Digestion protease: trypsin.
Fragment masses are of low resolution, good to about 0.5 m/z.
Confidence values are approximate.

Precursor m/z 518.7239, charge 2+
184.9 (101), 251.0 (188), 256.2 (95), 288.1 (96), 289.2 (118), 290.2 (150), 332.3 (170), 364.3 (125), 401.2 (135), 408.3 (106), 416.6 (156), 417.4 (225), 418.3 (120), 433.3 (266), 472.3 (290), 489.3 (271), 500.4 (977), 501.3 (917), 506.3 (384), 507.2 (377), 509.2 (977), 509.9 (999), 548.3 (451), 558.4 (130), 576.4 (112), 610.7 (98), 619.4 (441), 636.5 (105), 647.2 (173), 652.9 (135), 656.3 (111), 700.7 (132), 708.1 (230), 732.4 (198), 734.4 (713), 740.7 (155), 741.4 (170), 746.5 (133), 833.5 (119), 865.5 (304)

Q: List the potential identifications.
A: GNMDASEFR(+10.01)
How sure: 99%

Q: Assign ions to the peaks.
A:
m/z 509.9: precursor-H2O++
m/z 734.4: y6
m/z 548.3: y4
m/z 619.4: y5
m/z 865.5: y7
m/z 489.3: b5
m/z 433.3: y7++
m/z 332.3: y2
m/z 401.2: b4-NH3
m/z 576.4: b6